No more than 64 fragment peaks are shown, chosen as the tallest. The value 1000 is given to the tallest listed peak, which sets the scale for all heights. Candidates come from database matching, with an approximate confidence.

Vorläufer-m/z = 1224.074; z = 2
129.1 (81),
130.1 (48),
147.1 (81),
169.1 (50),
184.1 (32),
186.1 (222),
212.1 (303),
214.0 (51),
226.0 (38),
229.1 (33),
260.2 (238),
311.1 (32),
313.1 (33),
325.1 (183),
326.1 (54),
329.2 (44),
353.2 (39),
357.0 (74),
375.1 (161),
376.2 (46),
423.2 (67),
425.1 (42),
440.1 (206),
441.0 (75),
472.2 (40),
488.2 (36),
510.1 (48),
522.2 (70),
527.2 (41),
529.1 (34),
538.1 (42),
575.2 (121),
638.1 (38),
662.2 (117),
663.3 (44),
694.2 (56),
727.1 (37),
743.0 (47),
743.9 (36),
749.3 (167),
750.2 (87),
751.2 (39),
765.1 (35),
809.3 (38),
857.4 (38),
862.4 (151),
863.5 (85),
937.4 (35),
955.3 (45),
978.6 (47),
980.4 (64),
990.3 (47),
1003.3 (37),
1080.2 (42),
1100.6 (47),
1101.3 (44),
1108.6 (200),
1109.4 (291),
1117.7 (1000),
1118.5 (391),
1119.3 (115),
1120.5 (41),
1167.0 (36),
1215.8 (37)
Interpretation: NVPNLDSNTDEEEQLSSSIDLK - 0.99
Theoretical neutral mass: 2446.1347 Da
Matched intensity: 50%
Bond coverage: 14 of 21
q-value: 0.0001
Protein: Karyopherin alpha 3 (Kap-alpha3, O76522)
Protein positions: 47-68
Organism: Drosophila melanogaster
Precursor neutral mass: 2446.133 Da
What each peak is: 147.1: y1, 260.2: y2, 375.1: y3, 488.2: y4, 575.2: y5, 662.2: y6, 749.3: y7, 862.4: y8, 1117.7: y20^2, 1167.0: y21^2, 214.0: b2, 311.1: b3, 425.1: b4, 538.1: b5, 955.3: b9, 129.1: y1-H2O, 1108.6: y20-H2O^2, 937.4: b9-H2O, 186.1: a2, 376.2: y3 isotope, 663.3: y6 isotope, 750.2: y7 isotope, 863.5: y8 isotope

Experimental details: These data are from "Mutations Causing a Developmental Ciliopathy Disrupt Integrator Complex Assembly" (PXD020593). Species listed for the study: Drosophila melanogaster and Homo sapiens. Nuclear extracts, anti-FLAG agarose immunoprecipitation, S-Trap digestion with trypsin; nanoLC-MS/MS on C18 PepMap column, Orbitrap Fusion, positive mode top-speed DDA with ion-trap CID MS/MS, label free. Peptides were generated by digestion with trypsin. Measured on Orbitrap Fusion. Fragment tolerance: 0.5 m/z.